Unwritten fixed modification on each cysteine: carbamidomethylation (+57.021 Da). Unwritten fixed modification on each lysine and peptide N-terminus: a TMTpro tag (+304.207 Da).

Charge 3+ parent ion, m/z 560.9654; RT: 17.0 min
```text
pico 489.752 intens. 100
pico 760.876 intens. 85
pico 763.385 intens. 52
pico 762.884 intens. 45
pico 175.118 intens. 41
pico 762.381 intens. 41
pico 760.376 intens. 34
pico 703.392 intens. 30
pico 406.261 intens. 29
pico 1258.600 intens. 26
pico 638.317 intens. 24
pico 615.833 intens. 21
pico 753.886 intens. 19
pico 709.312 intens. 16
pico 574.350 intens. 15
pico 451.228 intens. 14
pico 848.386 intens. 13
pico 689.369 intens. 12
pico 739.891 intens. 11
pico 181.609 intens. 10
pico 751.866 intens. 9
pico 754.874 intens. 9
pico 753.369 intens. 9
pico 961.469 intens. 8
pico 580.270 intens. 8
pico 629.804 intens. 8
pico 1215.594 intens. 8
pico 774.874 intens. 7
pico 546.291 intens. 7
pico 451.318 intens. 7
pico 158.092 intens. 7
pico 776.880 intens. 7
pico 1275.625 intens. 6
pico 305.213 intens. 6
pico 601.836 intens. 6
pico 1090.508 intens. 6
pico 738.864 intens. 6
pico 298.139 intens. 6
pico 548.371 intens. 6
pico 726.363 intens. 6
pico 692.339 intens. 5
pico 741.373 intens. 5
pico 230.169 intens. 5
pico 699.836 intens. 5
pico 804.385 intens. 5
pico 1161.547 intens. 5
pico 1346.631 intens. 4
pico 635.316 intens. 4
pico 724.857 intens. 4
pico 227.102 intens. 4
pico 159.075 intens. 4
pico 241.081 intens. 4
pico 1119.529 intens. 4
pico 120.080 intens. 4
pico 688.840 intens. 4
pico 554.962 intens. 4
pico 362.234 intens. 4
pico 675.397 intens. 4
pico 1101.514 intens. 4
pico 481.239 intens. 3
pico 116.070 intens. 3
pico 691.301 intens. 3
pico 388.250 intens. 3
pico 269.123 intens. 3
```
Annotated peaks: 175.118 = y1 | 451.228 = y3 | 580.270 = y4 | 709.312 = y5 | 489.752 = y7 2+ | 1275.625 = y10 | 638.317 = y10 2+ | 406.261 = b1 | 574.350 = b3 | 703.392 = b4 | 615.833 = b8 2+ | 689.369 = b9 2+ | 753.886 = b10 2+ | 158.092 = y1-NH3 | 691.301 = y5-H2O | 848.386 = y6-NH3 | 961.469 = y7-NH3 | 481.239 = y7-NH3 2+ | 1090.508 = y8-NH3 | 1161.547 = y9-NH3 | 1258.600 = y10-NH3 | 629.804 = y10-NH3 2+ | 675.397 = a4 | 554.962 = p-H2O 3+ | 298.139 = internal PAE | 120.080 = Imm-F | 305.213 = intact tag
Proposed peptides:
1. TPAEIREEFER (confidence 99%)
Mods: only the fixed ones; Calculated monoisotopic mass: 1679.8803 Da; Share of listed intensity explained: 50%; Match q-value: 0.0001; Species: Homo sapiens; Observed mass: 1679.874 Da

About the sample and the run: Species sampled: Homo sapiens. Digestion: trypsin. Spectra were recorded on Orbitrap Eclipse using HCD fragmentation.